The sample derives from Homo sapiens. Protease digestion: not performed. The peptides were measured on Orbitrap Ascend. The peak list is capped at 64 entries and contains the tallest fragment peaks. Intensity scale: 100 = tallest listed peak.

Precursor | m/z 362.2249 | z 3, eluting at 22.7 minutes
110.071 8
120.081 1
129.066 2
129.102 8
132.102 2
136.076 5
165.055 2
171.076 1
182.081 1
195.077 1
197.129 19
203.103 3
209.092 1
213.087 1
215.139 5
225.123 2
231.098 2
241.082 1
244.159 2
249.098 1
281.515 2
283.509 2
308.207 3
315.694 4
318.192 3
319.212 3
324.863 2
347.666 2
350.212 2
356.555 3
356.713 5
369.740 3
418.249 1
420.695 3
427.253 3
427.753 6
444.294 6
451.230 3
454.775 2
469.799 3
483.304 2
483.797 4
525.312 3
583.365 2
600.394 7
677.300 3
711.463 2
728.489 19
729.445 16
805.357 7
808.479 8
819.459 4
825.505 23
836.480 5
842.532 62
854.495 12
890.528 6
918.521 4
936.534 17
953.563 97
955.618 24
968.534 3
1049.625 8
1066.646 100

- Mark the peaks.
  953.563 (b8); 842.532 (y7); 955.618 (y8); 825.505 (y7-NH3); 728.489 (y6); 936.534 (b8-NH3); 854.495 (b7); 600.394 (y5); 444.294 (y4); 427.753 (b7 2+); 836.480 (b7-H2O); 215.139 (a2); 319.212 (y8 3+); 469.799 (y8-NH3 2+); 132.102 (y1); 711.463 (y6-NH3); 281.515 (y7 3+); 583.365 (y5-NH3); 225.123 (b2-H2O)

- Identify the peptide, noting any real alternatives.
  ELNKRGRVL
Match probability: 0.99